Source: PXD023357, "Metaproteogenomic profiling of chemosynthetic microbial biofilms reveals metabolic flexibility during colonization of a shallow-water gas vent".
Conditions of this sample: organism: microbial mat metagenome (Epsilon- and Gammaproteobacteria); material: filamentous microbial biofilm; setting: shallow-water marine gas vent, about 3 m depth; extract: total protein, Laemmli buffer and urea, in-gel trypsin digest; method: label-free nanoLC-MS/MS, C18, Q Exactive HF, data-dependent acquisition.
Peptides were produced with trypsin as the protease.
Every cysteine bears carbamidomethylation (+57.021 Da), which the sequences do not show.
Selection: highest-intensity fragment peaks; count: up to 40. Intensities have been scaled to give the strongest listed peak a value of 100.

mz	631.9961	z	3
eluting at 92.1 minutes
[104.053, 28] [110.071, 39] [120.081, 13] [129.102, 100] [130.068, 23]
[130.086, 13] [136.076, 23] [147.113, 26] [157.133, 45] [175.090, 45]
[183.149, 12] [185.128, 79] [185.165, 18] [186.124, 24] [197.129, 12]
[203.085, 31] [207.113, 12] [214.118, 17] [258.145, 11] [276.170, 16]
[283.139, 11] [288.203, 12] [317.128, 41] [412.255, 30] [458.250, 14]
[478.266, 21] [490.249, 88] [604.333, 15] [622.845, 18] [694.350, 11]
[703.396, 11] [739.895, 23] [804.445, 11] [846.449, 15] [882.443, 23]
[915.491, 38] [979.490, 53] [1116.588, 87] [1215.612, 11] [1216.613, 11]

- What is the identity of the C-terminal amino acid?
  That is lysine (K).

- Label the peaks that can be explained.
  147.113 is y1 +K | 604.333 is y5 | 703.396 is y6 +V | 804.445 is y7 +T | 1116.588 is y10 +PNT | 622.845 is y11(2+) +K | 739.895 is y13(2+) +SF | 846.449 is y15(2+) +NV | 203.085 is b2 +MA | 317.128 is b3 +N | 129.102 is y1-H2O | 130.086 is y1-NH3 | 258.145 is y2-H2O | 130.068 is y2-NH3(2+) | 175.090 is a2 | 104.053 is imm(M) | 120.081 is imm(F)

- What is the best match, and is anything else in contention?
  MANVSFKPNTTVTNIEK
Chance of being right: 0.99
Other contenders: -

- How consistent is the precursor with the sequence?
  m/z (calc) = 631.9961; error = -0.1 ppm.

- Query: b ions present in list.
  b2 and b3.